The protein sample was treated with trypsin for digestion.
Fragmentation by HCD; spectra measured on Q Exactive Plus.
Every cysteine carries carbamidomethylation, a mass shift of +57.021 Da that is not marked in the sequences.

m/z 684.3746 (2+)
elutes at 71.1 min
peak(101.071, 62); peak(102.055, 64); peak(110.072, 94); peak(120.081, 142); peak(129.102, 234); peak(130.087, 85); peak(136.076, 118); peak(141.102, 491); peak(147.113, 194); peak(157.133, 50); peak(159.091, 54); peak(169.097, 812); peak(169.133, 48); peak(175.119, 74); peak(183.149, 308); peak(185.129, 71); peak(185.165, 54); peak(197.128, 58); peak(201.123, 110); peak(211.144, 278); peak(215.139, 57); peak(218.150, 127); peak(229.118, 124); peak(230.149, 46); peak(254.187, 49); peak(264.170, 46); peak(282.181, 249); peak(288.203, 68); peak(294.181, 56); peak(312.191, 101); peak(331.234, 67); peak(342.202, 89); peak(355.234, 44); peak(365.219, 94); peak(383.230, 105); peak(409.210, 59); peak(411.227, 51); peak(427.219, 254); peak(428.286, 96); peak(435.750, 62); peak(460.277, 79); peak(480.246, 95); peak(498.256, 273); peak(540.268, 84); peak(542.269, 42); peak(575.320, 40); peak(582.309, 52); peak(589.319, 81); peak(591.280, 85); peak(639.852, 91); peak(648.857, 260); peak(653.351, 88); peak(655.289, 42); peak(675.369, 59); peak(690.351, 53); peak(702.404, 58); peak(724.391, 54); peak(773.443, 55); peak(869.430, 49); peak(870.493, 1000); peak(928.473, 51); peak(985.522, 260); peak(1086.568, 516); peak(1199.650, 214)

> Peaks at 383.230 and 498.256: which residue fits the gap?
The match is aspartate (D): gap 115.026, residue mass 115.027.

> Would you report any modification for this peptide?
None.

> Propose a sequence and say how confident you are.
1. APLTDPALEELAK [99%]

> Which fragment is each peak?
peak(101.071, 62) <?>; peak(102.055, 64) <immonium E>; peak(110.072, 94) <?>; peak(120.081, 142) <?>; peak(129.102, 234) <y1-H2O>; peak(130.087, 85) <y1-NH3>; peak(136.076, 118) <?>; peak(141.102, 491) <a2>; peak(147.113, 194) <y1>; peak(157.133, 50) <internal AL-CO>; peak(159.091, 54) <?>; peak(169.097, 812) <b2>; peak(169.133, 48) <?>; peak(175.119, 74) <?>; peak(183.149, 308) <internal PL-CO>; peak(185.129, 71) <internal AL>; peak(185.165, 54) <?>; peak(197.128, 58) <internal LT-H2O>; peak(201.123, 110) <y2-NH3>; peak(211.144, 278) <internal PL>; peak(215.139, 57) <internal LT>; peak(218.150, 127) <y2>; peak(229.118, 124) <?>; peak(230.149, 46) <?>; peak(254.187, 49) <a3>; peak(264.170, 46) <b3-H2O>; peak(282.181, 249) <b3>; peak(288.203, 68) <?>; peak(294.181, 56) <internal PLT-H2O>; peak(312.191, 101) <internal PLT>; peak(331.234, 67) <y3>; peak(342.202, 89) <?>; peak(355.234, 44) <a4>; peak(365.219, 94) <b4-H2O>; peak(383.230, 105) <b4>; peak(409.210, 59) <?>; peak(411.227, 51) <internal PALE>; peak(427.219, 254) <internal PLTD>; peak(428.286, 96) <?>; peak(435.750, 62) <y8++>; peak(460.277, 79) <y4>; peak(480.246, 95) <b5-H2O>; peak(498.256, 273) <b5>; peak(540.268, 84) <internal PALEE>; peak(542.269, 42) <?>; peak(575.320, 40) <?>; peak(582.309, 52) <?>; peak(589.319, 81) <y5>; peak(591.280, 85) <?>; peak(639.852, 91) <y12-H2O++>; peak(648.857, 260) <y12++>; peak(653.351, 88) <internal PALEEL>; peak(655.289, 42) <?>; peak(675.369, 59) <parent-H2O++>; peak(690.351, 53) <?>; peak(702.404, 58) <y6>; peak(724.391, 54) <?>; peak(773.443, 55) <y7>; peak(869.430, 49) <?>; peak(870.493, 1000) <y8>; peak(928.473, 51) <?>; peak(985.522, 260) <y9>; peak(1086.568, 516) <y10>; peak(1199.650, 214) <y11>